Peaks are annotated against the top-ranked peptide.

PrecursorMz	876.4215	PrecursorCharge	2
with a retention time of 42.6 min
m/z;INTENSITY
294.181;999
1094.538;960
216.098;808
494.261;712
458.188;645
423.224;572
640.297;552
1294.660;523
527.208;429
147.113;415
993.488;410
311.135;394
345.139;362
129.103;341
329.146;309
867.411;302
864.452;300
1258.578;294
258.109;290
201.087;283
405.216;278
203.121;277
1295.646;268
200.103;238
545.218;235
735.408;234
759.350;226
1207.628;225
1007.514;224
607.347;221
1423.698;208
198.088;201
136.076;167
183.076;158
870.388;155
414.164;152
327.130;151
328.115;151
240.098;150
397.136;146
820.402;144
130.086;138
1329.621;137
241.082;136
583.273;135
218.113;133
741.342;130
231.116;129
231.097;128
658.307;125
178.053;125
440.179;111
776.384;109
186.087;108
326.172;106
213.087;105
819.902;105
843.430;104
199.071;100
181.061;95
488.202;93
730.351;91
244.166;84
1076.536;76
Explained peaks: y1 at 147.113, y2 at 294.181, y3 at 423.224, y4 at 494.261, y5 at 607.347, y6 at 735.408, y7 at 864.452, y8 at 993.488, y9 at 1094.538, y10 at 1207.628, y11 at 1294.660, y12 at 1423.698, y13^2 at 776.384, y14^2 at 819.902, b2 at 201.087, b3 at 329.146, b4 at 458.188, b5 at 545.218, b6 at 658.307, b7 at 759.350, b11 at 1258.578, b12 at 1329.621, y1-H2O at 129.103, y1-NH3 at 130.086, y3-H2O at 405.216, y9-H2O at 1076.536, b2-H2O at 183.076, b3-H2O at 311.135, b4-H2O at 440.179, b5-H2O at 527.208, b6-H2O at 640.297, b7-H2O at 741.342, b8-H2O at 870.388, parent-H2O^2 at 867.411, internal SQ-H2O at 198.088, internal TE-H2O at 213.087, internal SQ at 216.098, internal TE at 231.097, internal QE-H2O at 240.098, internal QE at 258.109, internal SQE-H2O at 327.130, internal SQE at 345.139, internal TEEQ at 488.202, y14^2 isotope at 820.402
Assignment: [Acetyl]-ASQESLTEEQIAEFK (99%)
Formula: C75H118N18O30 | Calculated monoisotopic mass: 1750.8261 Da | Intensity explained: 82% | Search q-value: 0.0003 | Taxon: Dictyostelium discoideum | Order not shown by the fragments: none

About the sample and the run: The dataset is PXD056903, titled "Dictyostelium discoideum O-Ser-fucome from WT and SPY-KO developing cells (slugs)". Source species: Dictyostelium discoideum. O-fucosylated proteins of Dictyostelium discoideum slugs were captured by immunoprecipitation with anti-O-Ser-fucose antibodies. Wild-type AX3 was compared with a spy knockout lacking the O-fucosyltransferase, using three biological replicates with three technical replicates each. Conditions of this sample: strain: AX3; genotype: wild type; treatment: immunoprecipitation with anti-O-Ser-fucose antibody; extract: anti-FOS immunoprecipitate. Digestion: trypsin. Spectra from Q Exactive Plus, fragmentation method HCD.